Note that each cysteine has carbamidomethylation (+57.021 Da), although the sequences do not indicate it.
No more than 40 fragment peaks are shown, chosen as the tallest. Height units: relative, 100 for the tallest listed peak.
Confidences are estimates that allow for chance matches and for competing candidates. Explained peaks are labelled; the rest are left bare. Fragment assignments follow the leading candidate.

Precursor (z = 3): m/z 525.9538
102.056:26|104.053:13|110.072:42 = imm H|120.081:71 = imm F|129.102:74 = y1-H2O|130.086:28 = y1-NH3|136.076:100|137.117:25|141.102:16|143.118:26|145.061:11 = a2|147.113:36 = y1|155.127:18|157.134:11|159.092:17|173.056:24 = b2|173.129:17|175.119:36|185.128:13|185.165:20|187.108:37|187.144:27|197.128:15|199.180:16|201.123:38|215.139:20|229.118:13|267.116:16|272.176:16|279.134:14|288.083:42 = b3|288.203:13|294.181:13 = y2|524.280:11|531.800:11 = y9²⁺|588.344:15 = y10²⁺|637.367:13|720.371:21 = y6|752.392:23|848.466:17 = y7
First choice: N(+0.98)GDILTLKTHSTFK
Assignment confidence: 0.99
Molecular formula: C70H114N18O23
Monoisotopic mass: 1574.8304 Da
Mass error: +5.8 ppm
Matched intensity: 40%
Backbone bonds with an ion: 8 of 13
Protein match: Fatty acid-binding protein, heart (FABP3, P05413)
Species: Homo sapiens
Observed mass: 1574.840 Da

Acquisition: The sample was sourced from Homo sapiens. Sample conditions: material: breast tumour tissue (FFPE) spiked with super-SILAC mix. The peptides come from proteins digested with trypsin. The fragments were produced by HCD.